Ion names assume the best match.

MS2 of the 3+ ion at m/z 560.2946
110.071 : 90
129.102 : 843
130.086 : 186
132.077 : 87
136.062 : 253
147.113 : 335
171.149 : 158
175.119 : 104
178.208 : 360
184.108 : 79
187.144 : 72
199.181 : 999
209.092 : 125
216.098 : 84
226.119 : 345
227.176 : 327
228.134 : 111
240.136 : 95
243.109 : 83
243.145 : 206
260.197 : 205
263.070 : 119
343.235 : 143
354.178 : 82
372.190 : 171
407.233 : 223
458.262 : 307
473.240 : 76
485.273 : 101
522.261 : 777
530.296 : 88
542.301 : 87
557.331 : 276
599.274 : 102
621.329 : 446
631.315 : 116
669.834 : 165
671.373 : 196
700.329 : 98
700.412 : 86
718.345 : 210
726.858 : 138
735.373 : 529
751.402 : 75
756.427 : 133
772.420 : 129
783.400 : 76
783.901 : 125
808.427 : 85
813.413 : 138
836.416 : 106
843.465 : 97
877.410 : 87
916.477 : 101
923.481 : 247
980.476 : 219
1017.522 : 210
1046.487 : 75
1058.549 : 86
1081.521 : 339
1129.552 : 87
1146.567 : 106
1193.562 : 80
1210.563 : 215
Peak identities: y1 +K at 147.11; y2 +L at 260.20; y3 +M[Oxidation] at 407.23; y4 +D at 522.26; y5 +V at 621.33; y6 +N at 735.37; y7 +T at 836.42; y9 +GS at 980.48; y10 +T at 1081.52; y11 +E at 1210.56; y12²⁺ +K at 669.83; y13²⁺ +N at 726.86; y14²⁺ +L at 783.40; b2 +IL at 227.18; b7 at 756.43; b8 +S at 843.47; b10 +TN at 1058.55; y1-H2O at 129.10; y1-NH3 at 130.09; y3-CH4SO at 343.24; y4-CH4SO at 458.26; y5-CH4SO at 557.33; y6-CH4SO at 671.37; y6-NH3 at 718.35; y7-CH4SO at 772.42; y9-CH4SO at 916.48; y10-CH4SO at 1017.52; y11-CH4SO at 1146.57; y14-CH4SO²⁺ at 751.40; a2 at 199.18; int TN at 216.10; int LN at 228.13; int NK at 243.15; int DM[Oxidation] at 263.07; int NKE-H2O at 354.18; int NKE at 372.19; int NKET at 473.24; int LNKE at 485.27; y14²⁺+i at 783.90
Best hit: ILNKETGSTNVDM[Oxidation]LK - high, 99%
Mods: oxidation on M13 | Calculated monoisotopic mass: 1677.8607 Da | Precursor mass error: +0.7 ppm | Intensity explained: 74% | Backbone bonds with an ion: 14 of 14

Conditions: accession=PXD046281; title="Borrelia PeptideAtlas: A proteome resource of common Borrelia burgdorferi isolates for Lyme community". Derived from Borreliella burgdorferi.